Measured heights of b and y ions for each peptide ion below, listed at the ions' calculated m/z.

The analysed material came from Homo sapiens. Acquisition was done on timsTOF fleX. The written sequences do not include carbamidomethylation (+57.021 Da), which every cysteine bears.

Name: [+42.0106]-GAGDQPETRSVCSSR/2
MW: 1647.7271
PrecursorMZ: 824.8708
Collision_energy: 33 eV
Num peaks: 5
608.282 100 y5+
695.314 48 y6+
1041.460 40 b10+
1140.528 31 b11+
1300.559 22 b12+

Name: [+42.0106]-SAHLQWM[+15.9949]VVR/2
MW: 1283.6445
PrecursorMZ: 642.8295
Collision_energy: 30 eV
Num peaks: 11
338.146 32 b3+
451.230 76 b4+
520.291 45 y4+
579.289 18 b5+
706.370 38 y5+
765.368 23 b6+
834.429 81 y6+
912.403 37 b7+
947.513 100 y7+
1011.472 58 b8+
1110.540 27 b9+

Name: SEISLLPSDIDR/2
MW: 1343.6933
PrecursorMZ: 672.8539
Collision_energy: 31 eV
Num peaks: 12
217.082 7 b2+
330.166 5 b3+
403.230 11 y3+
417.198 12 b4+
530.282 10 b5+
605.289 13 y5+
643.366 20 b6+
702.342 100 y6+
815.426 47 y7+
928.510 10 y8+
1015.542 33 y9+
1128.626 15 y10+

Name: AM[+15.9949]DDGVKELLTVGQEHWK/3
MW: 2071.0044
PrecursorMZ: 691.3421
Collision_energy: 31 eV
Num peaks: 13
442.225 74 y7++
549.291 51 y9++
727.352 21 y5+
733.319 70 b7+
784.374 47 y6+
812.446 95 y14++
870.417 61 b16++
883.442 24 y7+
927.473 100 y16++
975.445 24 b9+
984.490 75 y8+
1088.529 29 b10+
1097.574 75 y9+

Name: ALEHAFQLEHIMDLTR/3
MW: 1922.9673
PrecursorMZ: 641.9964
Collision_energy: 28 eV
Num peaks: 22
314.171 53 b3+
389.251 42 y3+
443.234 60 y7++
451.230 63 b4+
504.278 26 y4+
522.267 53 b5+
588.793 80 b10++
628.327 100 y10++
635.318 82 y5+
645.336 47 b11++
710.856 61 b12++
737.380 54 y12++
748.402 63 y6+
768.369 68 b13++
797.394 33 b7+
805.909 57 y13++
870.430 30 y14++
885.461 57 y7+
910.478 63 b8+
1014.504 18 y8+
1039.521 77 b9+
1127.588 32 y9+

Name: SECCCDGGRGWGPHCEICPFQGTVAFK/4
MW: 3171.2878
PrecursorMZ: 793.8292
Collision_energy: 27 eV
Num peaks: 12
365.218 67 y3+
497.771 80 y9++
537.143 60 b4+
565.334 100 y5+
622.356 96 y6+
697.174 14 b5+
750.414 13 y7+
888.808 54 b15++
897.483 77 y8+
994.536 73 y9+
1045.982 84 y18++
1089.887 74 b18++

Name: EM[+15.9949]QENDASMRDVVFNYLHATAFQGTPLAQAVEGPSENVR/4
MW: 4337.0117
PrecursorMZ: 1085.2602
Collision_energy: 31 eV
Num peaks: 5
701.358 59 y6+
733.884 100 y14++
758.379 66 y7+
887.422 62 y8+
1185.586 36 y11+

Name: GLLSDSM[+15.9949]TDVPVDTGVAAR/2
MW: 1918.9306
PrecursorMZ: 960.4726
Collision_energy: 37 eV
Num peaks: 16
371.229 48 b4+
473.283 30 y5+
486.256 62 b5+
573.288 27 b6+
574.331 77 y6+
689.358 64 y7+
720.323 13 b7+
788.426 10 y8+
821.371 38 b8+
885.479 100 y9+
936.398 92 b9+
984.547 72 y10+
1035.466 66 b10+
1099.574 50 y11+
1200.622 37 y12+
1231.588 12 b12+